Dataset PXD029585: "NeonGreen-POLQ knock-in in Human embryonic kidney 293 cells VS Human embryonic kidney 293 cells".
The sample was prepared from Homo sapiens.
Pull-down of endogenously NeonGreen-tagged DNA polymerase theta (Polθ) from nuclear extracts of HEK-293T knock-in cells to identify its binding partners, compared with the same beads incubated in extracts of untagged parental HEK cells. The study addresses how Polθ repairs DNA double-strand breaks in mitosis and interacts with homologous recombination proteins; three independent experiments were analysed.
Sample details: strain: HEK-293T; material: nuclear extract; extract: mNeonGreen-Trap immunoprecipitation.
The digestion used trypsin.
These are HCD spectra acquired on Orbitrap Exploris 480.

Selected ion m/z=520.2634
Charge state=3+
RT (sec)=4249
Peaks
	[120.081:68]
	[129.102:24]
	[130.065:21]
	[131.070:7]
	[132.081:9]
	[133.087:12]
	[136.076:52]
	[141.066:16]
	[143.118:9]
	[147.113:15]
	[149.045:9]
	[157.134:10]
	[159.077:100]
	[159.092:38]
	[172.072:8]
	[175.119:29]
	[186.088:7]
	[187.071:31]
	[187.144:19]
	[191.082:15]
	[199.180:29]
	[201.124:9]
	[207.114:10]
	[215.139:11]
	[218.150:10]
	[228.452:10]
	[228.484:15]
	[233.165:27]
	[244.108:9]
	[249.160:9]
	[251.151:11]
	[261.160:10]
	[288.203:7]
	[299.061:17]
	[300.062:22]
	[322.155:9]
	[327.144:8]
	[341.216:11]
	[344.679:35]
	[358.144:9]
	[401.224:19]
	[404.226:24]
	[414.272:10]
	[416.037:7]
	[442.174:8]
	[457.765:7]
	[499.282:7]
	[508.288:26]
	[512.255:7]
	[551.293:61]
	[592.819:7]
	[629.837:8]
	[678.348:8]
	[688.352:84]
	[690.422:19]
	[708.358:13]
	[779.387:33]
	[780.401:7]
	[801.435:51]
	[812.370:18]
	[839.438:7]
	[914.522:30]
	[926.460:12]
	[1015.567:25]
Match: DANGWTLLHFSAAR
Reliability: secure
Other candidates: n/a
Modified residues: none
Calculated mass: 1557.7688 Da
Precursor mass error: -0.3 ppm
Intensity explained: 57%
Species: Homo sapiens
Neutral mass: 1557.768 Da
Ion assignments:
| m/z | ion |
|---|---|
| 175.119 | y1 |
| 404.226 | y4 |
| 551.293 | y5 |
| 688.352 | y6 |
| 344.679 | y6(2+) |
| 801.435 | y7 |
| 401.224 | y7(2+) |
| 914.522 | y8 |
| 457.765 | y8(2+) |
| 1015.567 | y9 |
| 508.288 | y9(2+) |
| 629.837 | y11(2+) |
| 187.071 | b2 |
| 499.282 | y9-18(2+) |
| 592.819 | y10-17(2+) |
| 678.348 | y12-17(2+) |
| 159.077 | a2 |
| 172.072 | int(NG) |
| 186.088 | int(AN) |
| 187.144 | int(TL-28) |
| 215.139 | int(TL) |
| 244.108 | int(GW) |
| 251.151 | int(LH) |
| 120.081 | imm(F) |
| 159.092 | imm(W) |